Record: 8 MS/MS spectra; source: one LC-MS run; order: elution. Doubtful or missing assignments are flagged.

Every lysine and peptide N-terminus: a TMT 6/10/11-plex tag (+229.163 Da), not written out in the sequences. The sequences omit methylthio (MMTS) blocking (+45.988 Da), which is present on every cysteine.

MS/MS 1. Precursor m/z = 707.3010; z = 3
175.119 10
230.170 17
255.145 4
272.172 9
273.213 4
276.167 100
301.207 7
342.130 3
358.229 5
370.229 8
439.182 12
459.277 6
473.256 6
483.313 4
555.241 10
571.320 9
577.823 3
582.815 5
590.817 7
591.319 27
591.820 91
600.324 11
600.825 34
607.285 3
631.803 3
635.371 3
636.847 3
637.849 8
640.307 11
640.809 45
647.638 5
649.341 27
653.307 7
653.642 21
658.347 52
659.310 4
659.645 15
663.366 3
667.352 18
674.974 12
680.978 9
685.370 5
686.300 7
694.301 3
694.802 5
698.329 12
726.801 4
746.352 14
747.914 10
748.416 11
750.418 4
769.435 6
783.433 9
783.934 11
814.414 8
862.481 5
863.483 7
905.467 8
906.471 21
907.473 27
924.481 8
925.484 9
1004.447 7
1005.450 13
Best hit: AGDSADM[Oxidation]S[Phospho]PCRSPTTPR
Reliability: 60%
Other contenders: AGDSADM[Oxidation]SPCRS[Phospho]PTTPR (confidence 30%)
The fragments leave the site open.
Peak annotations under the best match:
175.119 10 y1
230.170 17 intact tag
255.145 4 y2-NH3
272.172 9 y2
273.213 4 a1
276.167 100 unassigned
301.207 7 b1
342.130 3 unassigned
358.229 5 b2
370.229 8 unassigned
439.182 12 unassigned
459.277 6 unassigned
473.256 6 b3
483.313 4 unassigned
555.241 10 unassigned
571.320 9 y5
577.823 3 unassigned
582.815 5 unassigned
590.817 7 unassigned
591.319 27 unassigned
591.820 91 unassigned
600.324 11 unassigned
600.825 34 unassigned
607.285 3 unassigned
631.803 3 unassigned
635.371 3 unassigned
636.847 3 unassigned
637.849 8 unassigned
640.307 11 unassigned
640.809 45 unassigned
647.638 5 unassigned
649.341 27 unassigned
653.307 7 unassigned
653.642 21 unassigned
658.347 52 y6
659.310 4 unassigned
659.645 15 unassigned
663.366 3 unassigned
667.352 18 unassigned
674.974 12 unassigned
680.978 9 unassigned
685.370 5 unassigned
686.300 7 unassigned
694.301 3 unassigned
694.802 5 unassigned
698.329 12 unassigned
726.801 4 unassigned
746.352 14 b6
747.914 10 unassigned
748.416 11 unassigned
750.418 4 unassigned
769.435 6 unassigned
783.433 9 unassigned
783.934 11 unassigned
814.414 8 unassigned
862.481 5 unassigned
863.483 7 unassigned
905.467 8 unassigned
906.471 21 unassigned
907.473 27 unassigned
924.481 8 unassigned
925.484 9 unassigned
1004.447 7 unassigned
1005.450 13 unassigned

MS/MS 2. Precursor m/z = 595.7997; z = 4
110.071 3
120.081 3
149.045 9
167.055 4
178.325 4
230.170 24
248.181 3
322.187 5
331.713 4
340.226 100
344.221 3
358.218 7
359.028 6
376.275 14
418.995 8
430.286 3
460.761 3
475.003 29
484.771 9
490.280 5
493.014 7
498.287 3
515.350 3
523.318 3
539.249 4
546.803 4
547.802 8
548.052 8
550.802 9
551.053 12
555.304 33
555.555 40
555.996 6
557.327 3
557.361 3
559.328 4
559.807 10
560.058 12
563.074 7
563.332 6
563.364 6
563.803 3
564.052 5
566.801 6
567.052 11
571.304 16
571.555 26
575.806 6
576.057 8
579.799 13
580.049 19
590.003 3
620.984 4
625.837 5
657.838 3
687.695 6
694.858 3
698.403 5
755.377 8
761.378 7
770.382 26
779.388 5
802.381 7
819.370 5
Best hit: SLERPSS[Phospho]SASM[Oxidation]AGDFRK
Reliability: 55%
Other contenders: SLERPS[Phospho]SSASM[Oxidation]AGDFRK (confidence 30%)
The fragments leave the site open.
Peak annotations under the best match:
110.071 3 unassigned
120.081 3 F immonium
149.045 9 unassigned
167.055 4 unassigned
178.325 4 unassigned
230.170 24 intact tag
248.181 3 unassigned
322.187 5 unassigned
331.713 4 y3-NH3(2+)
340.226 100 y3(2+)
344.221 3 unassigned
358.218 7 b4(2+)
359.028 6 unassigned
376.275 14 y1
418.995 8 unassigned
430.286 3 b2
460.761 3 unassigned
475.003 29 unassigned
484.771 9 b7-H3PO4(2+)
490.280 5 unassigned
493.014 7 unassigned
498.287 3 unassigned
515.350 3 y2-NH3
523.318 3 unassigned
539.249 4 unassigned
546.803 4 unassigned
547.802 8 unassigned
548.052 8 unassigned
550.802 9 unassigned
551.053 12 unassigned
555.304 33 unassigned
555.555 40 unassigned
555.996 6 unassigned
557.327 3 unassigned
557.361 3 unassigned
559.328 4 b3
559.807 10 unassigned
560.058 12 unassigned
563.074 7 unassigned
563.332 6 unassigned
563.364 6 unassigned
563.803 3 b9-H3PO4(2+)
564.052 5 unassigned
566.801 6 unassigned
567.052 11 unassigned
571.304 16 p-H3PO4(4+)
571.555 26 p-H3PO4(4+) M+1
575.806 6 unassigned
576.057 8 unassigned
579.799 13 p-CH4SO(4+)
580.049 19 p-CH4SO(4+) M+1
590.003 3 unassigned
620.984 4 unassigned
625.837 5 y10-CH4SO(2+)
657.838 3 y10(2+)
687.695 6 unassigned
694.858 3 unassigned
698.403 5 b4-NH3
755.377 8 unassigned
761.378 7 unassigned
770.382 26 unassigned
779.388 5 unassigned
802.381 7 b14-H3PO4(2+)
819.370 5 unassigned

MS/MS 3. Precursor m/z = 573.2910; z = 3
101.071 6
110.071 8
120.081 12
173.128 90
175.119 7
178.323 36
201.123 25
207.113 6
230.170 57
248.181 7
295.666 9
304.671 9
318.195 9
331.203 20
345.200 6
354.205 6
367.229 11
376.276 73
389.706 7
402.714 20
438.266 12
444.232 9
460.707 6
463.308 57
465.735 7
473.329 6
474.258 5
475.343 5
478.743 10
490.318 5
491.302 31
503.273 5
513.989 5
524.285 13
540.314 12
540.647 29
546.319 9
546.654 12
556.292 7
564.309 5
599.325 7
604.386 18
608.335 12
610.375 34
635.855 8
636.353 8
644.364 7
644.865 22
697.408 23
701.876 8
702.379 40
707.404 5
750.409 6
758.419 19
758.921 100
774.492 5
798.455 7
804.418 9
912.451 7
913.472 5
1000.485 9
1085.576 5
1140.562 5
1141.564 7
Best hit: HATS[Phospho]VDTSFSK
Reliability: 55%
Other contenders: HAT[Phospho]SVDTSFSK (confidence 40%)
The fragments leave the site open.
Peak annotations under the best match:
101.071 6 unassigned
110.071 8 H immonium
120.081 12 F immonium
173.128 90 unassigned
175.119 7 unassigned
178.323 36 unassigned
201.123 25 unassigned
207.113 6 unassigned
230.170 57 intact tag
248.181 7 unassigned
295.666 9 unassigned
304.671 9 b4-H3PO4(2+)
318.195 9 unassigned
331.203 20 unassigned
345.200 6 unassigned
354.205 6 b5-H3PO4(2+)
367.229 11 b1
376.276 73 y1
389.706 7 unassigned
402.714 20 unassigned
438.266 12 b2
444.232 9 unassigned
460.707 6 b6(2+)
463.308 57 y2
465.735 7 unassigned
473.329 6 unassigned
474.258 5 unassigned
475.343 5 unassigned
478.743 10 unassigned
490.318 5 unassigned
491.302 31 unassigned
503.273 5 unassigned
513.989 5 unassigned
524.285 13 unassigned
540.314 12 unassigned
540.647 29 unassigned
546.319 9 unassigned
546.654 12 unassigned
556.292 7 unassigned
564.309 5 unassigned
599.325 7 unassigned
604.386 18 unassigned
608.335 12 b4-H3PO4
610.375 34 y3
635.855 8 unassigned
636.353 8 unassigned
644.364 7 unassigned
644.865 22 unassigned
697.408 23 y4
701.876 8 unassigned
702.379 40 unassigned
707.404 5 b5-H3PO4
750.409 6 unassigned
758.419 19 unassigned
758.921 100 unassigned
774.492 5 unassigned
798.455 7 y5
804.418 9 unassigned
912.451 7 unassigned
913.472 5 unassigned
1000.485 9 unassigned
1085.576 5 unassigned
1140.562 5 unassigned
1141.564 7 unassigned

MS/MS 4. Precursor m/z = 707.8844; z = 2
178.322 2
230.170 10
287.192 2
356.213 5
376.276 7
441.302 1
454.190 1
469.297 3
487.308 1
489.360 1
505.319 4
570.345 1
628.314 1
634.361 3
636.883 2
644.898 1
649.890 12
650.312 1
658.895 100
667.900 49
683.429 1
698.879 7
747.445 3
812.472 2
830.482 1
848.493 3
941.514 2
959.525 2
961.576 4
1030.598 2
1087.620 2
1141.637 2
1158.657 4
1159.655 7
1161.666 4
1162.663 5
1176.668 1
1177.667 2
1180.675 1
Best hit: GS[Phospho]LTLEEK
Reliability: 99%
Other contenders: none found
Precursor mass error: +1.4 ppm
Peak annotations:
178.322 2 unassigned
230.170 10 intact tag
287.192 2 b1
356.213 5 b2-H3PO4
376.276 7 y1
441.302 1 unassigned
454.190 1 b2
469.297 3 b3-H3PO4
487.308 1 y2-H2O
489.360 1 unassigned
505.319 4 y2
570.345 1 b4-H3PO4
628.314 1 unassigned
634.361 3 y3
636.883 2 unassigned
644.898 1 unassigned
649.890 12 unassigned
650.312 1 b4-H2O
658.895 100 p-H3PO4(2+)
667.900 49 unassigned
683.429 1 b5-H3PO4
698.879 7 p-H2O(2+)
747.445 3 y4
812.472 2 b6-H3PO4
830.482 1 y5-H2O
848.493 3 y5
941.514 2 b7-H3PO4
959.525 2 unassigned
961.576 4 y6
1030.598 2 y7-H3PO4
1087.620 2 unassigned
1141.637 2 unassigned
1158.657 4 unassigned
1159.655 7 unassigned
1161.666 4 unassigned
1162.663 5 unassigned
1176.668 1 unassigned
1177.667 2 unassigned
1180.675 1 unassigned

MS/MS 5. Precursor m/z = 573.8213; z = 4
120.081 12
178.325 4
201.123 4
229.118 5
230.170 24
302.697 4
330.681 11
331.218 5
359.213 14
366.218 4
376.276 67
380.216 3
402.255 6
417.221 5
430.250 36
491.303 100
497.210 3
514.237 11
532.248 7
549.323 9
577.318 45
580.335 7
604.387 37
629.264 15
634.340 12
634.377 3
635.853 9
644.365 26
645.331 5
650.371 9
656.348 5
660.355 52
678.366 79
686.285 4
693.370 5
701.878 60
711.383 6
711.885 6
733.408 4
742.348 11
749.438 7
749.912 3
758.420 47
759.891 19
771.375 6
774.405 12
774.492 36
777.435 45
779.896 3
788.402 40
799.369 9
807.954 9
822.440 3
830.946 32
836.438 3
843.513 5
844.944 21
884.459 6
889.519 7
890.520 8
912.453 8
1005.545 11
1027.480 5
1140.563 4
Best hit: EAFTVIDQNRDGIIDK
Reliability: 99%
Other contenders: none found
Precursor mass error: +1.5 ppm
Peak annotations:
120.081 12 F immonium
178.325 4 unassigned
201.123 4 internal TV
229.118 5 internal ID
230.170 24 intact tag
302.697 4 y3(2+)
330.681 11 unassigned
331.218 5 a1
359.213 14 b1
366.218 4 unassigned
376.276 67 y1
380.216 3 unassigned
402.255 6 a2
417.221 5 unassigned
430.250 36 b2
491.303 100 y2
497.210 3 unassigned
514.237 11 internal DQNR
532.248 7 unassigned
549.323 9 a3
577.318 45 b3
580.335 7 y8(2+)
604.387 37 y3
629.264 15 unassigned
634.340 12 unassigned
634.377 3 unassigned
635.853 9 y9-NH3(2+)
644.365 26 y9(2+)
645.331 5 unassigned
650.371 9 a4
656.348 5 unassigned
660.355 52 b4-H2O
678.366 79 b4
686.285 4 unassigned
693.370 5 b10-H2O(2+)
701.878 60 y10(2+)
711.383 6 unassigned
711.885 6 unassigned
733.408 4 unassigned
742.348 11 unassigned
749.438 7 a5
749.912 3 y11-NH3(2+)
758.420 47 y11(2+)
759.891 19 b11(2+)
771.375 6 unassigned
774.405 12 unassigned
774.492 36 y5
777.435 45 b5
779.896 3 b12-NH3(2+)
788.402 40 b12(2+)
799.369 9 unassigned
807.954 9 y12(2+)
822.440 3 unassigned
830.946 32 unassigned
836.438 3 b13-NH3(2+)
843.513 5 unassigned
844.944 21 b13(2+)
884.459 6 unassigned
889.519 7 y6
890.520 8 b6
912.453 8 unassigned
1005.545 11 b7
1027.480 5 unassigned
1140.563 4 unassigned

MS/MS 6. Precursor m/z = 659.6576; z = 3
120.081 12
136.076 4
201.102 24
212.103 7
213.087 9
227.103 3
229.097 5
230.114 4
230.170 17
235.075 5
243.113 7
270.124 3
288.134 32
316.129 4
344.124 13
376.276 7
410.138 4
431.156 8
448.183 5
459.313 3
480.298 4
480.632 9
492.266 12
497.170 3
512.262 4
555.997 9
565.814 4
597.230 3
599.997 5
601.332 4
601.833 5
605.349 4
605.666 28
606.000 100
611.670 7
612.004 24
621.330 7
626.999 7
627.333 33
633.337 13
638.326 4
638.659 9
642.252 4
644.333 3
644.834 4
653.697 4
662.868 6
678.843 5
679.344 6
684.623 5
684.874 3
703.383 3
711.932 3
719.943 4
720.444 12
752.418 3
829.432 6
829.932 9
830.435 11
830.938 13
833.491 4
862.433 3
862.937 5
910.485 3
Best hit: FDIFSRYES[Phospho]M[Oxidation]K
Reliability: 80%
Other contenders: FDIFS[Phospho]RYESM[Oxidation]K (confidence 5%)
The fragments leave the site open.
Peak annotations under the best match:
120.081 12 F immonium
136.076 4 Y immonium
201.102 24 unassigned
212.103 7 unassigned
213.087 9 unassigned
227.103 3 unassigned
229.097 5 unassigned
230.114 4 unassigned
230.170 17 intact tag
235.075 5 unassigned
243.113 7 unassigned
270.124 3 unassigned
288.134 32 unassigned
316.129 4 unassigned
344.124 13 unassigned
376.276 7 y1
410.138 4 unassigned
431.156 8 unassigned
448.183 5 unassigned
459.313 3 y2-CH4SO
480.298 4 unassigned
480.632 9 unassigned
492.266 12 b2
497.170 3 unassigned
512.262 4 unassigned
555.997 9 unassigned
565.814 4 unassigned
597.230 3 unassigned
599.997 5 unassigned
601.332 4 unassigned
601.833 5 unassigned
605.349 4 b3
605.666 28 unassigned
606.000 100 unassigned
611.670 7 unassigned
612.004 24 unassigned
621.330 7 unassigned
626.999 7 p-H3PO4(3+)
627.333 33 unassigned
633.337 13 unassigned
638.326 4 p-CH4SO(3+)
638.659 9 unassigned
642.252 4 unassigned
644.333 3 b8(2+)
644.834 4 b8(2+) M+1
653.697 4 unassigned
662.868 6 unassigned
678.843 5 b9-H3PO4(2+)
679.344 6 b9-H3PO4(2+) M+1
684.623 5 unassigned
684.874 3 unassigned
703.383 3 unassigned
711.932 3 unassigned
719.943 4 unassigned
720.444 12 unassigned
752.418 3 b4
829.432 6 unassigned
829.932 9 unassigned
830.435 11 unassigned
830.938 13 unassigned
833.491 4 unassigned
862.433 3 unassigned
862.937 5 unassigned
910.485 3 unassigned

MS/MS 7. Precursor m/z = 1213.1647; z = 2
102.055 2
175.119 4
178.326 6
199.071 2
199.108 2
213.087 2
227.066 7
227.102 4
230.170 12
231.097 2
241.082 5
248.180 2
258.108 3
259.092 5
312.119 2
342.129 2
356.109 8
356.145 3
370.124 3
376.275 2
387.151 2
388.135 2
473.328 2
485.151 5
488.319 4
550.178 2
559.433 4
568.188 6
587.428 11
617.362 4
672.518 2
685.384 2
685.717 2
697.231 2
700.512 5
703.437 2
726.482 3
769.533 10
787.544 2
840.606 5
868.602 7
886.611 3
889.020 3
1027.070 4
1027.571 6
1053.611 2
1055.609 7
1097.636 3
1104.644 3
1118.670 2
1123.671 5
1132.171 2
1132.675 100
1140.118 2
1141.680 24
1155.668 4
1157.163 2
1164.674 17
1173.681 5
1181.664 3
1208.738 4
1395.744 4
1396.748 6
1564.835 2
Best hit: KLS[Phospho]VPQDLM[Oxidation]IEELSLR
Reliability: 98%
Other contenders: none found
Precursor mass error: +1.8 ppm
Peak annotations:
102.055 2 E immonium
175.119 4 y1
178.326 6 unassigned
199.071 2 unassigned
199.108 2 unassigned
213.087 2 unassigned
227.066 7 unassigned
227.102 4 unassigned
230.170 12 intact tag
231.097 2 unassigned
241.082 5 unassigned
248.180 2 unassigned
258.108 3 unassigned
259.092 5 unassigned
312.119 2 unassigned
342.129 2 unassigned
356.109 8 unassigned
356.145 3 unassigned
370.124 3 unassigned
376.275 2 unassigned
387.151 2 unassigned
388.135 2 unassigned
473.328 2 unassigned
485.151 5 unassigned
488.319 4 y4
550.178 2 unassigned
559.433 4 a1
568.188 6 unassigned
587.428 11 b1
617.362 4 y5
672.518 2 a2
685.384 2 unassigned
685.717 2 unassigned
697.231 2 unassigned
700.512 5 b2
703.437 2 unassigned
726.482 3 unassigned
769.533 10 b3-H3PO4
787.544 2 unassigned
840.606 5 unassigned
868.602 7 b4-H3PO4
886.611 3 unassigned
889.020 3 unassigned
1027.070 4 unassigned
1027.571 6 unassigned
1053.611 2 unassigned
1055.609 7 y9-CH4SO
1097.636 3 unassigned
1104.644 3 unassigned
1118.670 2 unassigned
1123.671 5 unassigned
1132.171 2 unassigned
1132.675 100 unassigned
1140.118 2 unassigned
1141.680 24 unassigned
1155.668 4 unassigned
1157.163 2 unassigned
1164.674 17 unassigned
1173.681 5 b6-H2O
1181.664 3 unassigned
1208.738 4 b7-H3PO4
1395.744 4 y12-CH4SO
1396.748 6 y12-CH4SO M+1
1564.835 2 unassigned

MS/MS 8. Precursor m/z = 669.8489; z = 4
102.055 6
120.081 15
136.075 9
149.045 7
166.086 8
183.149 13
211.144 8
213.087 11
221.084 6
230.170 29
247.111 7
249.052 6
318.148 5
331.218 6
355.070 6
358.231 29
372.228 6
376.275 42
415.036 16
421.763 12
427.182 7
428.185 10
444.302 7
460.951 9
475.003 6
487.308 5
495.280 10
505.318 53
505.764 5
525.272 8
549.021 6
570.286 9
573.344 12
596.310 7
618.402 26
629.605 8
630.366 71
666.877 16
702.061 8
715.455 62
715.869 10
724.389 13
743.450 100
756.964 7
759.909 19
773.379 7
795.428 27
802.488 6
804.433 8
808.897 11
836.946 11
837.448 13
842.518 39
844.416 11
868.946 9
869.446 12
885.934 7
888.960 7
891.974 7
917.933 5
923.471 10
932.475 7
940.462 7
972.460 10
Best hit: TIEGIVM[Oxidation]AADSARS[Phospho]FSPLEK
Reliability: 55%
Other contenders: TIEGIVM[Oxidation]AADS[Phospho]ARSFSPLEK (confidence 40%); TIEGIVM[Oxidation]AADSARSFS[Phospho]PLEK (confidence 5%)
The fragments leave the site open.
Peak annotations under the best match:
102.055 6 E immonium
120.081 15 F immonium
136.075 9 unassigned
149.045 7 unassigned
166.086 8 unassigned
183.149 13 internal PL-CO
211.144 8 internal PL
213.087 11 unassigned
221.084 6 unassigned
230.170 29 intact tag
247.111 7 internal VM[Oxidation]
249.052 6 unassigned
318.148 5 internal VM[Oxidation]A
331.218 6 b1
355.070 6 unassigned
358.231 29 y4(2+)
372.228 6 unassigned
376.275 42 y1
415.036 16 unassigned
421.763 12 unassigned
427.182 7 unassigned
428.185 10 unassigned
444.302 7 b2
460.951 9 unassigned
475.003 6 unassigned
487.308 5 y2-H2O
495.280 10 unassigned
505.318 53 y2
505.764 5 unassigned
525.272 8 unassigned
549.021 6 unassigned
570.286 9 unassigned
573.344 12 b3
596.310 7 unassigned
618.402 26 y3
629.605 8 unassigned
630.366 71 b4
666.877 16 y10-H3PO4(2+)
702.061 8 unassigned
715.455 62 y4
715.869 10 y10(2+)
724.389 13 y11-H3PO4(2+)
743.450 100 b5
756.964 7 unassigned
759.909 19 y12-H3PO4(2+)
773.379 7 y11(2+)
795.428 27 y13-H3PO4(2+)
802.488 6 y5
804.433 8 unassigned
808.897 11 y12(2+)
836.946 11 unassigned
837.448 13 unassigned
842.518 39 b6
844.416 11 y13(2+)
868.946 9 y14-H3PO4(2+)
869.446 12 y14-H3PO4(2+) M+1
885.934 7 y14-CH4SO(2+)
888.960 7 b15-H3PO4(2+)
891.974 7 unassigned
917.933 5 y14(2+)
923.471 10 unassigned
932.475 7 b16-H3PO4(2+)
940.462 7 unassigned
972.460 10 b16-H2O(2+)

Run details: The sample material stems from Mus musculus. Conditions of this sample: strain: C57BL/6J; material: quadriceps muscle; extract: TiO2 phosphopeptide enrichment (acetyl-lysine flow-through); sex: male; mixed groups: young, aged, aged + Corylin, pooled reference. Digestion protease: trypsin. Acquisition was done on Orbitrap Fusion Lumos.